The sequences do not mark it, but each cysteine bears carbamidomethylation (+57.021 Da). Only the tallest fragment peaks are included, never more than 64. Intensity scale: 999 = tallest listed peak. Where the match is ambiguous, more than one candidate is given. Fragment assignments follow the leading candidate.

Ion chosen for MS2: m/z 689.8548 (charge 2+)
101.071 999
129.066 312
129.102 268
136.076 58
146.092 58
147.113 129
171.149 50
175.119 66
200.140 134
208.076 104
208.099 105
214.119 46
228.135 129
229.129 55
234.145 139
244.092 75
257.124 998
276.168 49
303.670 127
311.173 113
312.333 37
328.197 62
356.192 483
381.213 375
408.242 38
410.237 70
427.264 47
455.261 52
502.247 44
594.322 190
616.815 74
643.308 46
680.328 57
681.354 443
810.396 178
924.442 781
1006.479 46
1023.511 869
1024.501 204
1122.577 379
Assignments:
y1 147.113
y2 234.145
y3 381.213
y6 594.322
y7 681.354
y8 810.396
y9 924.442
y10 1023.511
y11 1122.577
b2 129.066
b3 257.124
b4 356.192
b5 455.261
y1-H2O 129.102
y10-NH3 1006.479
y12-H2O++ 616.815
a2 101.071
a3 229.129
a4 328.197
a5 427.264
internal QV-CO 200.140
internal VN 214.119
internal QV 228.135
internal NE 244.092
Rank 1: GAQVVNESGGVFSK
Conf.: very strong
Modifications: none | Formula: C59H95N17O21 | Theoretical neutral mass: 1377.6888 Da | Share of listed intensity explained: 86% | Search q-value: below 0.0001 | Source protein: Aldehyde dehydrogenase (WL73_31560, A0A119MUC6) | Location: 383-396 | Observed mass: 1377.695 Da

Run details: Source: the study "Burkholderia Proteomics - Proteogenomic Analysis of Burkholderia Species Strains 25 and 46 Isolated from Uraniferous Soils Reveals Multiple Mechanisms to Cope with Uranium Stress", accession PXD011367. Origin (species): Burkholderia sp. H5.7(2011). Experimental condition: strain: SRS-46; genome: SAMN08567954; material: cells; treatment: uranyl nitrate; dose: 1000 µM uranium; time: 1 day; medium: 4 M medium with 0.04% yeast extract. The protease used was trypsin. The instrument was Q Exactive.